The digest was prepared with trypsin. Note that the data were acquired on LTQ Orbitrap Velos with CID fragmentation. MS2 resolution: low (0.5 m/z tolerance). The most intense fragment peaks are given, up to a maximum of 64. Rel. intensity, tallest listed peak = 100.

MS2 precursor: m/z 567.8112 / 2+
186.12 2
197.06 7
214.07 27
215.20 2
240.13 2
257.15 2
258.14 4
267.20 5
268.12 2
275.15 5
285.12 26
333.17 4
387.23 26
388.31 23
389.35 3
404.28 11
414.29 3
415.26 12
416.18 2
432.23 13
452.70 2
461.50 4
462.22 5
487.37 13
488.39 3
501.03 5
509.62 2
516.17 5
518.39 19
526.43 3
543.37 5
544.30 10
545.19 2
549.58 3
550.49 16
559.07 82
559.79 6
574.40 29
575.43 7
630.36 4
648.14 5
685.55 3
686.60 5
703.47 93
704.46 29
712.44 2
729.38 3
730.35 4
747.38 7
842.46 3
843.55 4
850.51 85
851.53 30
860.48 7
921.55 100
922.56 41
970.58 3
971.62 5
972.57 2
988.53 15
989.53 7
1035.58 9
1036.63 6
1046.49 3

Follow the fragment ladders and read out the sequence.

The neutral mass calculated from the precursor m/z 567.8112 and charge 2+ is 1133.608 Da.

Reading from the C-terminal end, the y series starts at water plus a proton (19.018):
y2 275.15: +256.13 = possibly K/Q + K/Q
y3 388.31: +113.16 = L/I
y4 487.37: +99.06 = V
y5 574.40: +87.03 = S
y6 703.47: +129.07 = E
y7 850.51: +147.04 = F
y8 921.55: +71.04 = A
y9 1035.58: +114.03 = N
The last y ion falls 99.04 short of MH+, which corresponds to V

The b series is read from the N-terminus and starts from a proton (1.007):
b2 214.07: +213.06 = a gap that could be G + R, or N + V
b3 285.12: +71.05 = A
b4 432.23: +147.11 = F
b? 747.38: +315.15 = a gap that could be E + W
b? 860.48: +113.10 = L/I
b? 988.53: +128.05 = K/Q
What remains between the final b ion and the whole peptide (MH+, less water)? 128.07 = K/Q

The peptide matched here is VNAFESVLQK; its mass is calculated as 1133.608 Da. The mass differences alone cannot distinguish L from I or K from Q.

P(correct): 99%
Ion assignments: 186.12 [a2] | 197.06 [b2-17] | 214.07 [b2] | 258.14 [y2-17] | 267.20 [b3-18] | 275.15 [y2] | 285.12 [b3] | 388.31 [y3] | 389.35 [y3 iso1] | 404.28 [a4] | 414.29 [b4-18] | 415.26 [b4-17] | 416.18 [b4-17 iso1] | 432.23 [b4] | 487.37 [y4] | 488.39 [y4 iso1] | 518.39 [y9^2+] | 543.37 [b5-18] | 544.30 [b5-17] | 545.19 [b5-17 iso1] | 559.07 [p-18^2+] | 574.40 [y5] | 575.43 [y5 iso1] | 630.36 [b6-18] | 703.47 [y6] | 704.46 [y6 iso1] | 729.38 [b7-18] | 730.35 [b7-17] | 747.38 [b7] | 842.46 [b8-18] | 843.55 [b8-17] | 850.51 [y7] | 851.53 [y7 iso1] | 860.48 [b8] | 921.55 [y8] | 922.56 [y8 iso1] | 970.58 [b9-18] | 988.53 [b9] | 989.53 [b9 iso1] | 1035.58 [y9] | 1036.63 [y9 iso1]